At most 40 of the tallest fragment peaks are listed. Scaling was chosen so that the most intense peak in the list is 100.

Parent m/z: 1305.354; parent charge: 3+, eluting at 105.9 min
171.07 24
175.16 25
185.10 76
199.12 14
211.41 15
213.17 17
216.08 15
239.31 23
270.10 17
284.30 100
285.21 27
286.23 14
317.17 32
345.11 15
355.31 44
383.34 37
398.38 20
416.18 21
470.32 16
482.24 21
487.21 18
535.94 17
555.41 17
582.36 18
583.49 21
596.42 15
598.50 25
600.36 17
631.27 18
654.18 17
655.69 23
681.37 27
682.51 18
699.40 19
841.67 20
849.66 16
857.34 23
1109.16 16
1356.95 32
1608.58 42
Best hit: LAVVSQTPFLFSDSIANNIALGRPEATQEEIEQVAR
Match confidence: probable
Elemental formula: C172H277N47O57; Matched intensity: 50%; Bond coverage: 11 of 35; Stretches of unproven order: L1-A2, P8-L21, G22-A26, T27-Q28, E29-Q33, V34-A35
Assignments:
175.16: y1+
185.10: b2+
284.30: b3+
345.11: y3+
355.31: a4+
383.34: b4+
470.32: b5+
487.21: y8++
598.50: b6+
681.37: b7-H2O+
699.40: b7+
857.34: y15++
1356.95: b26++
1608.58: y29++

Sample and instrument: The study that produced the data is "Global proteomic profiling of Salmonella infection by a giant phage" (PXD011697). Sample species: Salmonella phage SPN3US. Recorded for this sample: material: cells; medium: M9CA medium with glucose. The digestion used trypsin. Measured on Orbitrap Fusion Lumos. The fragment scans are low resolution (about ±0.5 m/z).